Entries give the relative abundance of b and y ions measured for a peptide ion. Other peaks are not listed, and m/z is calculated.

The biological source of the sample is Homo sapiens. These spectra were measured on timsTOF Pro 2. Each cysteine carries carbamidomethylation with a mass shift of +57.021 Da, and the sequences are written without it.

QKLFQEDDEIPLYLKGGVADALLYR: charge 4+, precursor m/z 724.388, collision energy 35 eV
338.182 66 y2
370.245 36 b3
451.266 91 y3
564.350 24 y4
581.833 72 y11²⁺
635.388 34 y5
638.375 22 y12²⁺
719.906 33 y13²⁺
750.414 53 y6
776.448 11 y14²⁺
821.452 12 y7
824.975 56 y15²⁺
889.441 12 b7
988.012 100 b17²⁺
1004.468 13 b8
1034.563 11 y10
1037.546 13 b18²⁺
1133.511 11 b9
1162.658 12 y11
1246.595 12 b10
1275.742 13 y12

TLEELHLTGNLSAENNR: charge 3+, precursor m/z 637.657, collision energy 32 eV
532.247 42 y4
690.317 37 y6
723.367 34 b6
803.401 100 y7
994.520 64 b9
1075.513 16 y10
1188.597 73 y11

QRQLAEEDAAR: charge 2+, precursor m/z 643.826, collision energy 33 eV
317.193 24 y3
413.226 93 b3
561.263 51 y5
761.342 100 y7
970.459 73 b8
1002.485 95 y9
1158.586 59 y10

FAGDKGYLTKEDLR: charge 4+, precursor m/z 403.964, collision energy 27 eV
288.203 81 y2
381.211 100 y6²⁺
403.230 67 y3
532.273 67 y4
660.367 40 y5
761.415 79 y6
874.499 57 y7
1037.563 69 y8
1094.584 56 y9

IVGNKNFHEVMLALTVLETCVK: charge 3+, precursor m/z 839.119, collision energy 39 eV
384.224 15 b4
406.212 18 y3
455.748 42 b8²⁺
507.260 55 y4
520.270 40 b9²⁺
569.804 62 b10²⁺
623.857 47 y11²⁺
635.324 51 b11²⁺
636.302 41 y5
691.866 66 b12²⁺
727.385 6 b13²⁺
749.386 42 y6
773.430 14 b7
783.927 100 b14²⁺
834.451 28 b15²⁺
848.455 36 y7
949.502 32 y8
1002.518 14 y17²⁺
1039.532 6 b9
1062.586 14 y9
1133.624 25 y10
1152.098 13 y20²⁺
1201.632 27 y21²⁺
1246.708 16 y11
1377.748 32 y12
1382.725 45 b12
1476.816 26 y13
1566.846 15 b14
1667.894 28 b15

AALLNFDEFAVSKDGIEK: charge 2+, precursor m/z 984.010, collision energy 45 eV
446.261 31 y4
483.293 41 b5
630.361 100 b6
776.415 58 y7
874.430 16 b8
946.520 55 y9
1021.499 16 b9
1093.589 36 y10
1337.658 16 y12
1484.727 62 y13
1521.758 59 b14

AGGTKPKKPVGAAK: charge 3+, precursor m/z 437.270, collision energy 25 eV
271.668 37 y6²⁺
287.135 25 b4
346.208 8 y4
399.763 15 y8²⁺
415.230 9 b5
433.266 8 b9²⁺
445.277 47 y5
448.290 9 y9²⁺
482.801 31 b10²⁺
511.311 10 b11²⁺
512.283 15 b6
512.337 22 y10²⁺
542.330 100 y6
546.830 19 b12²⁺
582.348 10 b13²⁺
591.372 26 y12²⁺
619.883 83 y13²⁺
640.378 18 b7
670.425 7 y7
768.473 20 b8
798.520 10 y8
895.572 38 y9
964.594 4 b10
1021.615 4 b11

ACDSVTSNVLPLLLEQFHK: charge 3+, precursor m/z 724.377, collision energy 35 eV
232.075 27 b2
284.172 4 y2
347.102 18 b3
431.240 31 y3
434.134 26 b4
514.300 18 y8²⁺
533.202 10 b5
559.299 21 y4
562.827 29 y9²⁺
619.369 46 y10²⁺
634.250 18 b6
688.341 23 y5
801.425 23 y6
819.964 5 y14²⁺
835.325 4 b8
913.015 17 y16²⁺
914.509 23 y7
934.393 19 b9
970.528 23 y17²⁺
1027.594 28 y8
1047.478 12 b10
1050.543 4 y18²⁺
1124.646 100 y9
1237.730 17 y10
1336.799 17 y11
1450.842 6 y12
1638.921 11 y14